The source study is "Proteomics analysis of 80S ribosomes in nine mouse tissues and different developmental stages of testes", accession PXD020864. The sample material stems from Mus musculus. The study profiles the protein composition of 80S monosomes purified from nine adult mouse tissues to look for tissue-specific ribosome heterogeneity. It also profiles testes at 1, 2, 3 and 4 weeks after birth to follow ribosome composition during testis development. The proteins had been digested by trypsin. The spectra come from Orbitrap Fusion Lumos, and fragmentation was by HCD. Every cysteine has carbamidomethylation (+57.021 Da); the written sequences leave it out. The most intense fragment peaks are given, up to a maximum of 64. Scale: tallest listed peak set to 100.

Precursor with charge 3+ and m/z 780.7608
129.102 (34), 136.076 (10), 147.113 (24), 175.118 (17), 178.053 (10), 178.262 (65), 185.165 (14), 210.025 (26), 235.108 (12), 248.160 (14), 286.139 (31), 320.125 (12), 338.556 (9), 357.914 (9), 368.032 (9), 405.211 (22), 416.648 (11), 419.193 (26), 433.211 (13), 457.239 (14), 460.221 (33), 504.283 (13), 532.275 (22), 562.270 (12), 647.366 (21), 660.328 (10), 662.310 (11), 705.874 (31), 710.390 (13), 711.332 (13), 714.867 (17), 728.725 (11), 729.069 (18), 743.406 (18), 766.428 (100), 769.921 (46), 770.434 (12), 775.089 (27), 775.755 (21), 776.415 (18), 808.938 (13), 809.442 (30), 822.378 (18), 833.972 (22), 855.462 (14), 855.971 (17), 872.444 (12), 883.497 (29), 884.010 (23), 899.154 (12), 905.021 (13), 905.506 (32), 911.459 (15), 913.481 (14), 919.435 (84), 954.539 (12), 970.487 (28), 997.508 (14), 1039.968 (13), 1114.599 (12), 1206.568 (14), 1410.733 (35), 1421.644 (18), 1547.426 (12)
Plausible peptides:
* IGDFVVK[Carbamyl]KPMVLGHEAAGTVTK - more likely than not
* IGDFVVKK[Carbamyl]PMVLGHEAAGTVTK - less likely
From protein: Sorbitol dehydrogenase (Sord, Q64442); Location: 57-78; Taxon: Mus musculus; Neutral mass: 2339.261 Da
Annotation for the first candidate: 129.102 -> y1-H2O, 147.113 -> y1, 248.160 -> y2, 286.139 -> b3, 320.125 -> int(GDF), 405.211 -> a4, 419.193 -> int(GDFV), 433.211 -> b4, 457.239 -> y9 2+, 504.283 -> a5, 532.275 -> b5, 647.366 -> y7, 705.874 -> y14 2+, 769.921 -> y15 2+, 775.089 -> p-NH3 3+, 776.415 -> y8, 855.462 -> y16 2+, 855.971 -> y16 2+ 13C, 913.481 -> y9, 954.539 -> y18 2+, 970.487 -> y10, 1410.733 -> y14